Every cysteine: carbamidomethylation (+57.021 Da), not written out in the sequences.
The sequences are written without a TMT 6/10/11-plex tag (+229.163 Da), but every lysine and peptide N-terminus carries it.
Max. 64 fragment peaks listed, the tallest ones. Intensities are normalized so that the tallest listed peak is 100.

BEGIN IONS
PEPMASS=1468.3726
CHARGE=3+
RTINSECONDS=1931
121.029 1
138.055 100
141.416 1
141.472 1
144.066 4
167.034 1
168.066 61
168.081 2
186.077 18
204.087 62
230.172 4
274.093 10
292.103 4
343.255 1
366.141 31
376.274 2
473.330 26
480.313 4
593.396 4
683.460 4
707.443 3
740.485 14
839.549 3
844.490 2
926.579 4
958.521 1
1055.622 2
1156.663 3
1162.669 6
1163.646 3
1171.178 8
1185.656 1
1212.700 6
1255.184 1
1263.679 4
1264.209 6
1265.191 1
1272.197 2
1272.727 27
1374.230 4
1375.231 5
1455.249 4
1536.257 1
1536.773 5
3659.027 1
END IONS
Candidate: LHINHNNLTESVGPLPK, glycosylated (about 2061 Da of glycan, composition uncertain), taking the precursor as the M+1 isotope peak
Estimated confidence: 90%
Neutral mass: 4402.096 Da
What each peak is: 138.055 (oxonium HexNAc fragment); 144.066 (oxonium HexNAc fragment); 168.066 (oxonium HexNAc-2H2O); 186.077 (oxonium HexNAc-H2O); 204.087 (oxonium HexNAc); 343.255 (b(1)+); 366.141 (oxonium HexHexNAc); 376.274 (y(1)+); 473.330 (y(2)+); 480.313 (b(2)+); 593.396 (b(3)+); 683.460 (y(4)+); 707.443 (b(4)+); 740.485 (y(5)+); 839.549 (y(6)+); 844.490 (b(5)+); 926.579 (y(7)+); 1055.622 (y(8)+); 1156.663 (y(9)+); 1171.178 (Y0++); 1185.656 (b(8)+); 1272.727 (Y1++); 1374.230 (Y2++)

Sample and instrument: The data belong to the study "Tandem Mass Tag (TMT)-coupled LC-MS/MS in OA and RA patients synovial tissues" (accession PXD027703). The sample was prepared from Homo sapiens. Quantitative proteomics comparing synovial tissue from rheumatoid arthritis and osteoarthritis patients undergoing joint replacement. Patient samples were pooled into three groups per disease, TMT-labelled, combined into one multiplex and fractionated by high pH reversed phase; each run is one fraction of the mixed sample. Conditions of this sample: run type: fraction series; material: synovial tissue; mixed groups: rheumatoid arthritis pools and osteoarthritis pools; extract: high pH reversed-phase peptide fraction. Proteins were subjected to digestion with trypsin. Which instrument and fragmentation? Q Exactive and HCD.